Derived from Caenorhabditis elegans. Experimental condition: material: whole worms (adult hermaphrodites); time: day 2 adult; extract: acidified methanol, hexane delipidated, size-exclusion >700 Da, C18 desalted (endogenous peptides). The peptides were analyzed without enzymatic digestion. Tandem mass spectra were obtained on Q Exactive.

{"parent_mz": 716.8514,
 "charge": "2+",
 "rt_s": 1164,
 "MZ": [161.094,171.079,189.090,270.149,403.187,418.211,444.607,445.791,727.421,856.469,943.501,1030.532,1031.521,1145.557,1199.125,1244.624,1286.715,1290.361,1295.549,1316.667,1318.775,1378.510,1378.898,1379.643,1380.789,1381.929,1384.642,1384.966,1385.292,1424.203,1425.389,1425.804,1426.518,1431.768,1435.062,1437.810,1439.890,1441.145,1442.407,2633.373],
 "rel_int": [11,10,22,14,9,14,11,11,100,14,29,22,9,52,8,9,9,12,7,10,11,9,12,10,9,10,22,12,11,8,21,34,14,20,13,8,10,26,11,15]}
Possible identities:
#1 STVDSSEPVIRDQ (very high, 99%)
PTMs: none
Share of listed intensity explained: 46%
Taxon: Caenorhabditis elegans
Neutral mass: 1431.688 Da
Order taken from the database: S1-T2, P8-I10, R11-Q13
Peak annotations:
ion	m/z
y6	727.421
y10	1145.557
y8	943.501
y9	1030.532
b2	189.090
y3	418.211
y7	856.469
b3-H2O	270.149
a2	161.094
b2-H2O	171.079
b4	403.187
y11	1244.624